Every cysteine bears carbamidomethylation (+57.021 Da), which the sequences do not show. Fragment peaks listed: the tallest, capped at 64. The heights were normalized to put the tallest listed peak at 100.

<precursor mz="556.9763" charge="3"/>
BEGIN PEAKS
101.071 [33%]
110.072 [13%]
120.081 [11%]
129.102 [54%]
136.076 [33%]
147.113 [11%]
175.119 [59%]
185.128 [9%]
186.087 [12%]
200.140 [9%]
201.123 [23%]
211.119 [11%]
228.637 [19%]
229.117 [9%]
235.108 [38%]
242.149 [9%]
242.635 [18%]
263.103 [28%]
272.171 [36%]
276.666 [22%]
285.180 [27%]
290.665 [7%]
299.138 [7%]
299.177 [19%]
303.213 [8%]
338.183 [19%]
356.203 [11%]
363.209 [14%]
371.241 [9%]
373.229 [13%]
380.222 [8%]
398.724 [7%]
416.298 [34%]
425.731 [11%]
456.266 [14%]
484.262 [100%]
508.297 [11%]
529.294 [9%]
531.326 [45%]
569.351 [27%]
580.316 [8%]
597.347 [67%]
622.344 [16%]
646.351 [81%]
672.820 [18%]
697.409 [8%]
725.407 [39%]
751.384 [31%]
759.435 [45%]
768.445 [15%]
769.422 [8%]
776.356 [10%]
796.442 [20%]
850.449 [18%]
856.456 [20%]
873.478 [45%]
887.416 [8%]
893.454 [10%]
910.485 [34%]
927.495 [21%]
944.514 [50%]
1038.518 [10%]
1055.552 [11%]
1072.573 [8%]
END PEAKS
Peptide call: ARQQLQANLDDLKR
Reliability: very high
Mods: none
Error: +0.2 ppm
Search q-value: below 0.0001
Protein: Paramyosin (DPMN_112278, A0A9D4QQI0)
Position in protein: 226-239
Measured neutral mass: 1667.907 Da
Order taken from the database: A1-Q3
Marked peaks:
484.262 b4
646.351 y5
597.347 b5
175.119 y1
944.514 y8
759.435 y6
873.478 y7
531.326 y4
725.407 b6
416.298 y3
910.485 b8
101.071 immonium Q
569.351 a5
201.123 int LD-CO
927.495 y8-NH3
796.442 b7
856.456 y7-NH3
299.177 b5(2+)
242.635 b4(2+)
768.445 a7
363.209 b6(2+)
456.266 a4
186.087 int AN
211.119 b2-NH3
356.203 b3
1055.552 y9-NH3
893.454 b8-NH3
200.140 y3-NH3(2+)
242.149 int QL
229.117 int LD
1072.573 y9
580.316 b5-NH3
697.409 a6
380.222 y6(2+)
303.213 y2
398.724 b7(2+)
290.665 b5-NH3(2+)

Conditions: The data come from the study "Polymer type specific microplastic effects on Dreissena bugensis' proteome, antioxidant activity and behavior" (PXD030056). The sample was taken from Dreissena rostriformis bugensis. Protease for the digest: trypsin. Data acquired on Q Exactive HF-X.